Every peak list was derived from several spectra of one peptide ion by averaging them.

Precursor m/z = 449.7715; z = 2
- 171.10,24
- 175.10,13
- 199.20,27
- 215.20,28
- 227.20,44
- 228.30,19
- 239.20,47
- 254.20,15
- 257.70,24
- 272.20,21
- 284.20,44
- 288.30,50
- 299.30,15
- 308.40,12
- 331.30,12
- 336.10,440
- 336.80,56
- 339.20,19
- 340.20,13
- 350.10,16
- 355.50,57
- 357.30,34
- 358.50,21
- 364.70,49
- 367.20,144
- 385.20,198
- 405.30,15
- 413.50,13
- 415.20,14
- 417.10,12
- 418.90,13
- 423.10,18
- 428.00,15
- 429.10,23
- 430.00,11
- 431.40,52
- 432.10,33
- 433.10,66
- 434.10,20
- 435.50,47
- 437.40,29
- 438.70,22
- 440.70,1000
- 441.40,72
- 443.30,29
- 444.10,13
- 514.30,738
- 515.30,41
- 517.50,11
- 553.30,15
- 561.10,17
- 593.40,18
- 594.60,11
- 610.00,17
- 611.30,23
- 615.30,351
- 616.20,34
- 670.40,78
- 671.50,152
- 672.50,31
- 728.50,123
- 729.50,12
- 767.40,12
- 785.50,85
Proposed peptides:
* LGLTPELR: confident, 99%
Molecular formula: C40H71N11O12
Share of listed intensity explained: 63%
Residues whose order the peaks leave open: P5-E6, L7-R8
Fragment matches: 171.10 is b2 | 257.70 is y4++ | 284.20 is b3 | 288.30 is y2 | 357.30 is a4 | 364.70 is y6++ | 367.20 is b4-H2O | 385.20 is b4 | 440.70 is prec-H2O++ | 514.30 is y4 | 515.30 is y4 iso1 | 611.30 is b6 | 615.30 is y5 | 616.20 is y5 iso1 | 728.50 is y6 | 729.50 is y6 iso1 | 785.50 is y7

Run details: Sample source (organism): Schizosaccharomyces pombe. Dissociation method: CID. Fragments were measured at unit resolution, so match them within 0.5 m/z.